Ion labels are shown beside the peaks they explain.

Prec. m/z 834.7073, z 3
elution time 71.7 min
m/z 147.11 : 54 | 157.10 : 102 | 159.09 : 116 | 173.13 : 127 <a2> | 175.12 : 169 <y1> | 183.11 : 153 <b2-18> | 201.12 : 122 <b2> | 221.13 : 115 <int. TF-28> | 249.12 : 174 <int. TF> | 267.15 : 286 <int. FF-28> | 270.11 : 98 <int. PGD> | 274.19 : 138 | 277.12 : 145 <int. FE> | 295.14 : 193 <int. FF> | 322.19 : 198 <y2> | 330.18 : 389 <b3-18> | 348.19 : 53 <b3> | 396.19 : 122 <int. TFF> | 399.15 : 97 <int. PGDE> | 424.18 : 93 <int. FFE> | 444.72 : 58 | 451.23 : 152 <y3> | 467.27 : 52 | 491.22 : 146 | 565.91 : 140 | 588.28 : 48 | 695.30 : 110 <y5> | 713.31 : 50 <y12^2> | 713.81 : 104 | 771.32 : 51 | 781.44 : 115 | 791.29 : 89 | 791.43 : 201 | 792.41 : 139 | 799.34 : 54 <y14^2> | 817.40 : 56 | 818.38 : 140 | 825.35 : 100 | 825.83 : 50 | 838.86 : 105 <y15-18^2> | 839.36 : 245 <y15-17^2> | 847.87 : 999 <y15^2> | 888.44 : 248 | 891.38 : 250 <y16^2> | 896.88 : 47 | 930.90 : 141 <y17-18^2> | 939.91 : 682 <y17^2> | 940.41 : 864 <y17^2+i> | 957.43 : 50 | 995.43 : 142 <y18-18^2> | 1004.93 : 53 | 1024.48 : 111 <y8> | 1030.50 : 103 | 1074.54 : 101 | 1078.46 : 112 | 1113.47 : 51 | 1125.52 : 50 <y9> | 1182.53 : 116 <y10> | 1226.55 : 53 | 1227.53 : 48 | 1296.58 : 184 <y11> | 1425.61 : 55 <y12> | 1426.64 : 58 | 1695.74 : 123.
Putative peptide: VTFFEPSPGDENGTSNKEDEFR, probability 99%
Modifications: none | Chemical formula: C108H156N28O41 | Bonds covered: 15 of 21 | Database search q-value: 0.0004 | From protein: Double-stranded RNA-binding protein Staufen homolog 1 (Stau1, Q66HP4) | Location: 360-381 | Protein's organism: Rattus norvegicus | Precursor neutral mass: 2501.100 Da | Residues the ladder does not order: V1-T2, F4-E5, G9-D10, S15-K17, E18-D19

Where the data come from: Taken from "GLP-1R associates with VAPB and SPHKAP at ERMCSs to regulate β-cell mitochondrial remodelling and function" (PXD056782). The sample was sourced from Rattus norvegicus. Conditions of this sample: material: beta cell line (insulinoma cells); extract: anti-FLAG co-immunoprecipitate, on-bead tryptic digest. The proteins underwent trypsin digestion. Fragmentation by HCD; spectra measured on Q Exactive.